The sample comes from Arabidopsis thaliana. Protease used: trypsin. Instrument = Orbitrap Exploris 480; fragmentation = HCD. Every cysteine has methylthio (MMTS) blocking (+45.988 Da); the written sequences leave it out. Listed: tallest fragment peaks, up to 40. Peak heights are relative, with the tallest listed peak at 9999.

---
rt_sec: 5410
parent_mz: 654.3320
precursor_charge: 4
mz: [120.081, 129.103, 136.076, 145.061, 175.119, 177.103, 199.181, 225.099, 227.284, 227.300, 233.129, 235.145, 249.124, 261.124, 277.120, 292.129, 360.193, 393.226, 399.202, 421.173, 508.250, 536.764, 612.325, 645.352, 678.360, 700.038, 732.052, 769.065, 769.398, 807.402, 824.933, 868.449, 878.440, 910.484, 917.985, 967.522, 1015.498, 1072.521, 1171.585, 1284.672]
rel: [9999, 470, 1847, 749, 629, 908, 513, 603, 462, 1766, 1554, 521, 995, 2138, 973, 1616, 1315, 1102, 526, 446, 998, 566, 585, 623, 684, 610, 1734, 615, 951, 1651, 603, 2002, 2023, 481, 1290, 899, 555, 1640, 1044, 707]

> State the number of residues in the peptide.
The peptide has 24 residues.

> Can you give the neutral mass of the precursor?
Applying (m/z − 1.00728) × 4 yields 2613.299 Da.

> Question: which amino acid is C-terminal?
The residue is arginine (R).

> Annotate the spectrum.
{"y1+": 175.12, "y3+": 393.23, "y4+": 508.25, "y6+": 678.36, "y7+": 807.40, "y8+": 878.44, "y9+": 1015.50, "y10+": 1072.52, "y10++": 536.76, "y11+": 1171.59, "y12+": 1284.67, "y15++": 824.93, "y16++": 868.45, "y17++": 917.99, "y17+++": 612.33, "y18++": 967.52, "y18+++": 645.35, "y20+++": 732.05, "b2+": 145.06, "b3+": 292.13, "b4+": 421.17, "int SH": 225.10, "int PY-CO": 233.13, "int FE-CO": 249.12, "int PY": 261.12, "int FE": 277.12, "int PYV": 360.19, "imm. F": 120.08, "imm. Y": 136.08}

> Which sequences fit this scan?
SGFEPYVVSHNLLVGHAEAVDAFR (99%)

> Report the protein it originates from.
Beta-glucosidase 19 (BGLU19, Q9LIF9), residues 236 to 259; the same sequence is also encoded elsewhere (other genes: 2).